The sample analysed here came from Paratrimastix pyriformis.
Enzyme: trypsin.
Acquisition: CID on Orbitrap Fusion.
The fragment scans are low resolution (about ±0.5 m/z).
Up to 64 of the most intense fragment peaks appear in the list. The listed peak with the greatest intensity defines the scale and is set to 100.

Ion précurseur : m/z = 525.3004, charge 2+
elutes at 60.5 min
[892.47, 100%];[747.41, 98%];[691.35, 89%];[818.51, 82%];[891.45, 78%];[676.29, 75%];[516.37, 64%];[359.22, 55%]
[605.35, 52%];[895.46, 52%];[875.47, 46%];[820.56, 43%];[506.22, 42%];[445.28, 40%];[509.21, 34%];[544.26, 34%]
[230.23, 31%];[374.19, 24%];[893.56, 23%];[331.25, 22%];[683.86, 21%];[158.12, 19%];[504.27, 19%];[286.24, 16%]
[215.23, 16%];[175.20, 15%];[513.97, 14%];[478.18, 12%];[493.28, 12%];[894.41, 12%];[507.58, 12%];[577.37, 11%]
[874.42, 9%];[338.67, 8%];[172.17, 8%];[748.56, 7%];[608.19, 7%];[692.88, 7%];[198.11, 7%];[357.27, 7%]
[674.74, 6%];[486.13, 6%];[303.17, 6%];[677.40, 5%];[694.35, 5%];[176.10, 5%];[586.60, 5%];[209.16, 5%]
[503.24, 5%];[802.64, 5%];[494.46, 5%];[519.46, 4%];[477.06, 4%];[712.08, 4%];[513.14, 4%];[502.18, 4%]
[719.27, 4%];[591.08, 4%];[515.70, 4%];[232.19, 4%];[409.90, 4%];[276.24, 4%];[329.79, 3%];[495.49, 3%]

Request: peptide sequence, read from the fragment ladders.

A precursor at m/z 525.3004 with charge 2+ means a neutral mass of 1048.586 Da.

y ladder, read from the C-terminal end, beginning with water plus a proton (19.018):
y1 175.20: +156.18 = R
y2 232.19: +56.99 = G
y3 303.17: +70.98 = A
y4 374.19: +71.02 = A
y5 445.28: +71.09 = A
y6 544.26: +98.98 = V
y7 691.35: +147.09 = F
Last y ion to whole peptide (MH+): 358.24 = E with the terminal +229.16

b series | from N-terminus | start H+ (1.007):
b1 359.22: +358.21 = E with the terminal +229.16
b2 506.22: +147.00 = F
b3 605.35: +99.13 = V
b4 676.29: +70.94 = A
b5 747.41: +71.12 = A
b6 818.51: +71.10 = A
b7 875.47: +56.96 = G
Subtract the last b ion from the whole peptide (MH+, less water): 156.11 = R

The matched peptide is (tmt)-EFVAAAGR, calculated mass 1048.587 Da.

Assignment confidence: secure
Annotation:
175.20: y1
232.19: y2
303.17: y3
374.19: y4
445.28: y5
544.26: y6
691.35: y7
359.22: b1
506.22: b2
605.35: b3
676.29: b4
747.41: b5
818.51: b6
875.47: b7
158.12: y1-NH3
357.27: y4-NH3
331.25: a1
478.18: a2
577.37: a3
516.37: parent-H2O++
677.40: b4 M+1
748.56: b5 M+1